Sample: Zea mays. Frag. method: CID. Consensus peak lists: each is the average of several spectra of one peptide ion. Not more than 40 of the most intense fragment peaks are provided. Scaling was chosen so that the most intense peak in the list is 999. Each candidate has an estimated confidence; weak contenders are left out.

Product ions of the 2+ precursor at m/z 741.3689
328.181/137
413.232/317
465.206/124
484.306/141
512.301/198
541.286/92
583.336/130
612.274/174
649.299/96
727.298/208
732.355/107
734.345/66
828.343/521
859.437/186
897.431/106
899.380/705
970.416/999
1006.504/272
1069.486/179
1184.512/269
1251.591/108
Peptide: LAIDVAATDFC[Carbamidomethyl]TGK
Conf.: firm
PTMs: carbamidomethylation on C11; Molecular formula: C64H104N16O22S; Calculated monoisotopic mass: 1480.7232 Da; Intensity explained: 84%; Bonds covered: 9 of 13; Order not fixed by the main ion series: L1-A2, C11-K14
Peak identities: y4 465.206, y5 612.274, y6 727.298, y7 828.343, y8 899.380, y9 970.416, y10 1069.486, y11 1184.512, y12^2 649.299, b4 413.232, b5 512.301, b6 583.336, a5 484.306, prec-18^2 732.355, int(IDV) 328.181